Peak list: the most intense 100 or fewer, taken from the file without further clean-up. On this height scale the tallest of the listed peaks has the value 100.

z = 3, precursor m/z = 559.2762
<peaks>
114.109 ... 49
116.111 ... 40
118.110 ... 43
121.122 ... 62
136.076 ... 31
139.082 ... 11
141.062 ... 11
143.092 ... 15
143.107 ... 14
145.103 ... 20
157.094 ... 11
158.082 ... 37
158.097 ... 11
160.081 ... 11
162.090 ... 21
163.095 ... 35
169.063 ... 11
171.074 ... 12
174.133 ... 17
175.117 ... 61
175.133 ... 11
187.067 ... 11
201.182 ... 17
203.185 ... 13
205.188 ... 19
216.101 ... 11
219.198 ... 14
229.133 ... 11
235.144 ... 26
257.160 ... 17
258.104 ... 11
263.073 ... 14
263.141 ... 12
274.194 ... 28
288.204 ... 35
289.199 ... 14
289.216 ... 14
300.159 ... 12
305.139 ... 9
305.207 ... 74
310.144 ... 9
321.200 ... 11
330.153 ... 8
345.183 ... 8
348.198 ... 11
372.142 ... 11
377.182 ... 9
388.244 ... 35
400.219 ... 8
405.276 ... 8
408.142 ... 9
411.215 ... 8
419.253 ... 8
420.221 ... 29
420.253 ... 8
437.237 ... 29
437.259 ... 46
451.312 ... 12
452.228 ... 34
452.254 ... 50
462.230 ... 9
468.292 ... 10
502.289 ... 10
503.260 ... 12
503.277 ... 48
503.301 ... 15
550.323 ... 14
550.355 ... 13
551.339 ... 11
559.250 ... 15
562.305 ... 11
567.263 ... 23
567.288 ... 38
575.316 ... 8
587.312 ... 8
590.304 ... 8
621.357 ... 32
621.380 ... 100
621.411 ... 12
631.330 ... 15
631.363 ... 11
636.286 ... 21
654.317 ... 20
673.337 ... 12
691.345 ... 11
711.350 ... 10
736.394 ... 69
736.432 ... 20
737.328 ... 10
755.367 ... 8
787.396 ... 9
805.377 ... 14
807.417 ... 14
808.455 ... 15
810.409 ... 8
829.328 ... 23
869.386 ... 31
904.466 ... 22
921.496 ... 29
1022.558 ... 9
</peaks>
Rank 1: [+304.2054]-M[+15.9949]DSTNADALYVR
Reliability: near certain
Modified residues: an iTRAQ 8-plex tag on the N-terminus and oxidation on M1
Elemental formula: C63[13C]7H114N19[15N]O25S
Calculated monoisotopic mass: 1674.8190 Da
Bond coverage: 10 of 11
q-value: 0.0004
Measured neutral mass: 1674.807 Da
Ions assigned:
ion	m/z
reporter	114.109
reporter	116.111
reporter	118.110
reporter	121.122
immonium Y	136.076
y1-NH3	158.097
y1	175.117
y2-NH3	257.160
y2	274.194
DAL internal	300.159
ALY internal	348.198
y3-NH3	420.221
y3	437.259
b1	452.254
y9-NH3(2+)	503.260
b2	567.288
y5	621.380
b3-H2O	636.286
b3	654.317
y6	736.394
b4	755.367
b5	869.386
y8-NH3	904.466
y8	921.496
y9	1022.558

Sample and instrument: The sample derives from Felis catus. The sample: time: 7 days post-infection. Proteins were subjected to digestion with trypsin. Run on TripleTOF 5600.